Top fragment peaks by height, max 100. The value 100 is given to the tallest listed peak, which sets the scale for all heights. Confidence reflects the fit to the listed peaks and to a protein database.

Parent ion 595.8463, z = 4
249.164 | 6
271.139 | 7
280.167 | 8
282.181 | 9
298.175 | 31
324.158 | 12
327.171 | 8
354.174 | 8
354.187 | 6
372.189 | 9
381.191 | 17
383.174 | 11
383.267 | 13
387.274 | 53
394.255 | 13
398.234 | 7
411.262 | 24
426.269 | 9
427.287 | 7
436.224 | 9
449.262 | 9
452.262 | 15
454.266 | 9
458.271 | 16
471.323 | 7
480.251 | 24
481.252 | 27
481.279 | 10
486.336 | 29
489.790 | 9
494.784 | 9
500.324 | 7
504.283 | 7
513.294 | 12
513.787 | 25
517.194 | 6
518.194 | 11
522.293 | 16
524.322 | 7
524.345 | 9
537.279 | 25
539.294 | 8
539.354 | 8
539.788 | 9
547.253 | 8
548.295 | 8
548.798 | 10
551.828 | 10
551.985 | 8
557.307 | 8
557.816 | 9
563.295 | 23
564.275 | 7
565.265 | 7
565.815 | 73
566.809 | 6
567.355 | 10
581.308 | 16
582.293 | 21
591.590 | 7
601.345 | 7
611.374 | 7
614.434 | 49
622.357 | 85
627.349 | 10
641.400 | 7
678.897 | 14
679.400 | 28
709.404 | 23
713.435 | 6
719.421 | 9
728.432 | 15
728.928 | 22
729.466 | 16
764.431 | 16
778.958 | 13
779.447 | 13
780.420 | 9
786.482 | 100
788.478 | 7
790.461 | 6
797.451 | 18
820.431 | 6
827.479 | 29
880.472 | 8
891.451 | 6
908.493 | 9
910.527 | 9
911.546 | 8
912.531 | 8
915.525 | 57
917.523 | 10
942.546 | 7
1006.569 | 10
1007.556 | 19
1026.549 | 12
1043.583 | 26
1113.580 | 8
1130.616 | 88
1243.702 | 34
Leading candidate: QVGNVTKPTVIISQEGDKVVIR (prob. 99%)
Mods: none
Molecular formula: C104H182N30O33
Calculated mass: 2379.3486 Da
Matched intensity: 66%
Bond coverage: 13 of 21
Precursor neutral mass: 2379.356 Da
Residues whose order the peaks leave open: Q1-K7, V20-R22
Peak labels: 786.482 = y7 | 1130.616 = y10 | 622.357 = y11++ | 565.815 = y10++ | 915.525 = y8 | 387.274 = y3 | 614.434 = y5 | 1243.702 = y11 | 298.175 = int(PTV) | 827.479 = y15++ | 486.336 = y4 | 1043.583 = y9 | 513.787 = y9-NH3++ | 411.262 = int(PTVI) | 480.251 = b5-H2O | 709.404 = b7-H2O | 728.928 = y13++ isotope | 582.293 = b6-NH3 | 1007.556 = b10-NH3 | 381.191 = b4-H2O | 458.271 = y8++ | 522.293 = y9++ | 729.466 = y6 | 581.308 = b6-H2O | 728.432 = y13++ | 678.897 = y12++ | 778.958 = y14++ | 513.294 = y9-H2O++ | 1026.549 = y9-NH3 | 1006.569 = b10-H2O | 908.493 = b9-NH3 | 449.262 = y8-H2O++ | 719.421 = y13-H2O++ | 372.189 = int(GNVT) | 426.269 = int(VTKP) | 524.345 = int(PTVII) | 557.307 = y10-NH3++ | 280.167 = int(PTV-H2O) | 1113.580 = y10-NH3 | 551.985 = y15+++ | 504.283 = b10-NH3++ | 591.590 = precursor-NH3++++ | 271.139 = int(VGN) | 611.374 = int(PTVIIS)

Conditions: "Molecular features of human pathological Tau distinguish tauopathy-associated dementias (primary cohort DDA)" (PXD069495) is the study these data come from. The sample material stems from Homo sapiens. Conditions of this sample: material: cerebral cortex; clinical group: chronic traumatic encephalopathy; extract: sarkosyl-insoluble fraction. Digestion of the proteins employed trypsin. Instrument used: timsTOF Pro.